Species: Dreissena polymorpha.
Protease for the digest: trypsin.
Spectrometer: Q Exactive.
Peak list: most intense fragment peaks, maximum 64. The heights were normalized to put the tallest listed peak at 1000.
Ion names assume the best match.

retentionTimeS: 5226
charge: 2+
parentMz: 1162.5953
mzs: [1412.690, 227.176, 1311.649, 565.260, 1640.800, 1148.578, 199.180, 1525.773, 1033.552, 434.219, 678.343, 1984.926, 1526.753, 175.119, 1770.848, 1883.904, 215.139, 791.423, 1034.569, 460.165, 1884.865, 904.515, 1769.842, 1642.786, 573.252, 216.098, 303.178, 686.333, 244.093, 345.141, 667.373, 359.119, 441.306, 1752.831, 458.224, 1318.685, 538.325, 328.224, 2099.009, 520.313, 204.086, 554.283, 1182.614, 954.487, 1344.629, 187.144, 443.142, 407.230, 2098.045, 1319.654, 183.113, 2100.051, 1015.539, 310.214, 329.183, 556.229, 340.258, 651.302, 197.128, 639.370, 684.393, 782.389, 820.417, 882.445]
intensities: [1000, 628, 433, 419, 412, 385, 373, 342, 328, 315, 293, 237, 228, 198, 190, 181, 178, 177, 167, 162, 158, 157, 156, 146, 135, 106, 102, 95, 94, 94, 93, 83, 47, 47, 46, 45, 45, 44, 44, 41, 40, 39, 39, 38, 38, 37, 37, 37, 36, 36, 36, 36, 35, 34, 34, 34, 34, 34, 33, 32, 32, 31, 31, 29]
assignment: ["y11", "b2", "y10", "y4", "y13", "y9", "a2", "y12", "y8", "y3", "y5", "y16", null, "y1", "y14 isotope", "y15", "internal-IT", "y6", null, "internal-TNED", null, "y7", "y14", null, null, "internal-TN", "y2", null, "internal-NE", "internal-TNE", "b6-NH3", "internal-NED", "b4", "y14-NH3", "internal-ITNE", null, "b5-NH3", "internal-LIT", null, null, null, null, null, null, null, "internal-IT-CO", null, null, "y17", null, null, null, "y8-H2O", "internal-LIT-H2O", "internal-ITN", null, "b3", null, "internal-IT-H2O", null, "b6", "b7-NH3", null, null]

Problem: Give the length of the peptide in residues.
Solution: 19 residues in total.

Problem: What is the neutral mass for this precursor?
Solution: Neutral mass = 2 × (m/z − 1.00728) = 2323.176 Da.

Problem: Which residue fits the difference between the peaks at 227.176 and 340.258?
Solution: They sit 113.082 apart, and that matches leucine or isoleucine (L/I) (residue mass 113.084).

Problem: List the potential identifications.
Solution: ILITNEDITYDELLLMMQR - firm